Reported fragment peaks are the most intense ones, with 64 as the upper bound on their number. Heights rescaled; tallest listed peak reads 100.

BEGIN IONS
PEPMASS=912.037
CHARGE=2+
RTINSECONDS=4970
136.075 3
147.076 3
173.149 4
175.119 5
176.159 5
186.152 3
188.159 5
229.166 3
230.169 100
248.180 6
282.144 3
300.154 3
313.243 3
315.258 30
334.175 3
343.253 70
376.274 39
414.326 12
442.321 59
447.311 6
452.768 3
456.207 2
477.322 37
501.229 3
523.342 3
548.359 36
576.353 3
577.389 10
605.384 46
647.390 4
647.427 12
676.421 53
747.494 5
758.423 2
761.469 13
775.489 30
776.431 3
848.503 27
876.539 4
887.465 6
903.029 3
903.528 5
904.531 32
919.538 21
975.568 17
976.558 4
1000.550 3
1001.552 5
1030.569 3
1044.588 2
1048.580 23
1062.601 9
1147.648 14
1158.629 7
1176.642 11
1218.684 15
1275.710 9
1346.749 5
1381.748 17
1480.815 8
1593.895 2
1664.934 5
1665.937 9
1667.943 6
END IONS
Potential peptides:
* (+229.16)-LVYAVEASNVATK(+229.16): secure
Chemical formula: C77[13C]8H141N17[15N]2O24
Monoisotopic mass: 1822.0606 Da
Bond coverage: 12 of 12
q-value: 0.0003
Species: Drosophila melanogaster
Precursor neutral mass: 1822.059 Da
Order taken from the database: none
What each peak is: 136.075 -> imm(Y), 230.169 -> intact tag, 282.144 -> int(AVE-H2O), 300.154 -> int(AVE), 315.258 -> a1, 334.175 -> int(VYA), 343.253 -> b1, 376.274 -> y1, 414.326 -> a2, 442.321 -> b2, 477.322 -> y2, 548.359 -> y3, 577.389 -> a3, 605.384 -> b3, 647.427 -> y4, 676.421 -> b4, 747.494 -> a5, 761.469 -> y5, 775.489 -> b5, 848.503 -> y6, 876.539 -> a6, 903.029 -> precursor-H2O^2, 903.528 -> precursor-NH3^2, 904.531 -> b6, 919.538 -> y7, 975.568 -> b7, 1030.569 -> y8-H2O, 1044.588 -> b8-H2O, 1048.580 -> y8, 1062.601 -> b8, 1147.648 -> y9, 1158.629 -> b9-H2O, 1176.642 -> b9, 1218.684 -> y10, 1275.710 -> b10, 1346.749 -> b11, 1381.748 -> y11, 1480.815 -> y12

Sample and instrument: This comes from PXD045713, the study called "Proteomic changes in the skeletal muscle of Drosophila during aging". The biological material was derived from Drosophila melanogaster. Conditions of this sample: run type: fraction series; strain: w1118; material: thorax (skeletal muscle), male; mixed conditions: age 1 week and 8 weeks; fraction: 4. Protein digestion was performed with trypsin. Fragmentation was carried out by HCD, with Orbitrap Fusion as the instrument.